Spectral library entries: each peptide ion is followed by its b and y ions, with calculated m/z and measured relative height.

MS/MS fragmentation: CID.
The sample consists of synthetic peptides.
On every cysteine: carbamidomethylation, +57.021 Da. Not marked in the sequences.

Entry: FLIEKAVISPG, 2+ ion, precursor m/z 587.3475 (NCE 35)
173.092 Th, 15 (y(2)+)
260.124 Th, 57 (y(3)+)
261.160 Th, 18 (b(2)+)
316.194 Th, 1 (b(5)++)
336.208 Th, 1 (y(7)++)
373.208 Th, 6 (y(4)+)
374.244 Th, 4 (b(3)+)
400.729 Th, 1 (y(8)++)
401.247 Th, 1 (b(7)++)
457.271 Th, 6 (y(9)++)
457.789 Th, 6 (b(8)++)
472.277 Th, 6 (y(5)+)
501.305 Th, 2 (b(9)++)
503.286 Th, 4 (b(4)+)
543.314 Th, 3 (y(6)+)
549.832 Th, 5 (b(10)++)
631.381 Th, 3 (b(5)+)
671.409 Th, 6 (y(7)+)
702.419 Th, 10 (b(6)+)
800.451 Th, 16 (y(8)+)
801.487 Th, 34 (b(7)+)
913.535 Th, 37 (y(9)+)
914.571 Th, 100 (b(8)+)
1001.603 Th, 80 (b(9)+)
1026.619 Th, 1 (y(10)+)

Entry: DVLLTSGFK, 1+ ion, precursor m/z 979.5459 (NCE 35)
294.181 Th, 5 (y(2)+)
328.187 Th, 21 (b(3)+)
351.203 Th, 22 (y(3)+)
438.235 Th, 64 (y(4)+)
441.271 Th, 12 (b(4)+)
539.282 Th, 100 (y(5)+)
542.318 Th, 16 (b(5)+)
629.350 Th, 5 (b(6)+)
652.366 Th, 71 (y(6)+)
686.372 Th, 15 (b(7)+)
765.451 Th, 67 (y(7)+)
833.440 Th, 26 (b(8)+)
864.519 Th, 86 (y(8)+)

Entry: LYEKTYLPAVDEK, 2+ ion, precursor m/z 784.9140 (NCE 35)
276.155 Th, 9 (y(2)+)
277.155 Th, 9 (b(2)+)
329.674 Th, 1 (y(6)++)
386.216 Th, 1 (y(7)++)
391.182 Th, 11 (y(3)+)
406.197 Th, 10 (b(3)+)
456.247 Th, 1 (b(7)++)
490.251 Th, 5 (y(4)+)
518.271 Th, 1 (y(9)++)
534.292 Th, 9 (b(4)+)
540.292 Th, 1 (b(9)++)
561.288 Th, 3 (y(5)+)
582.319 Th, 16 (y(10)++)
635.340 Th, 24 (b(5)+)
646.840 Th, 9 (y(11)++)
647.340 Th, 9 (b(11)++)
658.341 Th, 85 (y(6)+)
711.861 Th, 1 (b(12)++)
728.372 Th, 14 (y(12)++)
771.425 Th, 25 (y(7)+)
798.403 Th, 9 (b(6)+)
911.487 Th, 49 (b(7)+)
934.488 Th, 65 (y(8)+)
1008.540 Th, 2 (b(8)+)
1035.536 Th, 100 (y(9)+)
1079.577 Th, 4 (b(9)+)
1163.631 Th, 19 (y(10)+)
1178.646 Th, 14 (b(10)+)
1292.673 Th, 9 (y(11)+)
1293.672 Th, 32 (b(11)+)
1422.715 Th, 5 (b(12)+)
1455.737 Th, 1 (y(12)+)

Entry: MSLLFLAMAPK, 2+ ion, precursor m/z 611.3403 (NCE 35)
219.080 Th, 4 (b(2)+)
244.166 Th, 27 (y(2)+)
259.144 Th, 1 (y(5)++)
315.203 Th, 50 (y(3)+)
332.164 Th, 19 (b(3)+)
389.220 Th, 1 (y(7)++)
445.248 Th, 21 (b(4)+)
446.243 Th, 35 (y(4)+)
502.304 Th, 7 (y(9)++)
517.280 Th, 36 (y(5)+)
545.820 Th, 1 (y(10)++)
592.316 Th, 14 (b(5)+)
630.364 Th, 42 (y(6)+)
705.400 Th, 16 (b(6)+)
776.438 Th, 21 (b(7)+)
777.433 Th, 100 (y(7)+)
890.517 Th, 39 (y(8)+)
907.478 Th, 46 (b(8)+)
978.515 Th, 39 (b(9)+)
1003.601 Th, 21 (y(9)+)
1075.568 Th, 2 (b(10)+)
1090.633 Th, 11 (y(10)+)

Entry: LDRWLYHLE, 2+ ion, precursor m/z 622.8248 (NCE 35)
229.118 Th, 1 (b(2)+)
261.145 Th, 8 (y(2)+)
286.153 Th, 1 (b(4)++)
385.219 Th, 2 (b(3)+)
398.203 Th, 12 (y(3)+)
424.227 Th, 1 (b(6)++)
430.719 Th, 1 (y(6)++)
492.756 Th, 59 (b(7)++)
508.769 Th, 20 (y(7)++)
549.298 Th, 100 (b(8)++)
561.267 Th, 10 (y(4)+)
566.283 Th, 2 (y(8)++)
571.299 Th, 3 (b(4)+)
674.351 Th, 2 (y(5)+)
684.383 Th, 14 (b(5)+)
847.446 Th, 34 (b(6)+)
860.430 Th, 3 (y(6)+)
984.505 Th, 26 (b(7)+)
1016.531 Th, 1 (y(7)+)
1097.589 Th, 1 (b(8)+)
1131.558 Th, 1 (y(8)+)

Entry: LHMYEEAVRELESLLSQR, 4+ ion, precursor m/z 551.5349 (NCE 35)
175.119 Th, 2 (y(1)+)
195.608 Th, 1 (y(3)++)
251.150 Th, 3 (b(2)+)
252.150 Th, 17 (y(4)++)
273.131 Th, 1 (b(4)++)
303.178 Th, 11 (y(2)+)
308.692 Th, 3 (y(5)++)
337.652 Th, 1 (b(5)++)
352.208 Th, 7 (y(6)++)
377.187 Th, 1 (b(9)+++)
382.191 Th, 1 (b(3)+)
390.210 Th, 100 (y(3)+)
402.173 Th, 3 (b(6)++)
416.730 Th, 1 (y(7)++)
420.201 Th, 1 (b(10)+++)
437.692 Th, 5 (b(7)++)
443.921 Th, 1 (y(11)+++)
457.896 Th, 2 (b(11)+++)
467.600 Th, 1 (y(12)+++)
473.272 Th, 1 (y(8)++)
487.226 Th, 4 (b(8)++)
500.910 Th, 6 (b(12)+++)
503.294 Th, 92 (y(4)+)
510.614 Th, 1 (y(13)+++)
529.921 Th, 23 (b(13)+++)
545.254 Th, 1 (b(4)+)
553.628 Th, 1 (y(14)+++)
565.277 Th, 1 (b(9)++)
607.983 Th, 1 (y(15)+++)
615.844 Th, 1 (y(10)++)
616.378 Th, 4 (y(5)+)
629.798 Th, 7 (b(10)++)
634.321 Th, 19 (b(16)+++)
651.663 Th, 1 (y(16)+++)
665.378 Th, 3 (y(11)++)
674.297 Th, 3 (b(5)+)
677.007 Th, 2 (b(17)+++)
686.340 Th, 17 (b(11)++)
697.349 Th, 1 (y(17)+++)
700.896 Th, 1 (y(12)++)
703.410 Th, 5 (y(6)+)
750.861 Th, 48 (b(12)++)
765.418 Th, 1 (y(13)++)
794.377 Th, 100 (b(13)++)
803.339 Th, 2 (b(6)+)
832.452 Th, 1 (y(7)+)
850.919 Th, 39 (b(14)++)
874.376 Th, 2 (b(7)+)
907.461 Th, 5 (b(15)++)
945.536 Th, 1 (y(8)+)
950.977 Th, 1 (b(16)++)
973.445 Th, 1 (b(8)+)
1015.007 Th, 1 (b(17)++)
1074.579 Th, 1 (y(9)+)
1129.546 Th, 1 (b(9)+)
1258.589 Th, 1 (b(10)+)
1371.673 Th, 1 (b(11)+)

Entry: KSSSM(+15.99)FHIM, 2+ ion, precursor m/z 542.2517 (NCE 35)
216.134 Th, 2 (b(2)+)
263.142 Th, 20 (y(2)+)
269.121 Th, 1 (b(5)++)
274.138 Th, 1 (y(4)++)
303.166 Th, 1 (b(3)+)
390.198 Th, 1 (b(4)+)
391.172 Th, 1 (y(6)++)
400.201 Th, 8 (y(3)+)
411.184 Th, 100 (b(7)++)
434.688 Th, 3 (y(7)++)
467.726 Th, 93 (b(8)++)
478.204 Th, 4 (y(8)++)
537.234 Th, 1 (b(5)+)
547.270 Th, 1 (y(4)+)
684.302 Th, 7 (b(6)+)
694.305 Th, 3 (y(5)+)
781.337 Th, 3 (y(6)+)
821.361 Th, 56 (b(7)+)
868.369 Th, 12 (y(7)+)
934.445 Th, 2 (b(8)+)
955.401 Th, 34 (y(8)+)

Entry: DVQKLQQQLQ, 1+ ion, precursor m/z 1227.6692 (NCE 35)
343.161 Th, 1 (b(3)+)
388.219 Th, 1 (y(3)+)
471.256 Th, 4 (b(4)+)
516.278 Th, 2 (y(4)+)
584.340 Th, 24 (b(5)+)
644.336 Th, 5 (y(5)+)
712.399 Th, 26 (b(6)+)
757.420 Th, 7 (y(6)+)
840.457 Th, 25 (b(7)+)
885.515 Th, 23 (y(7)+)
968.516 Th, 32 (b(8)+)
1013.574 Th, 10 (y(8)+)
1081.600 Th, 100 (b(9)+)
1112.642 Th, 19 (y(9)+)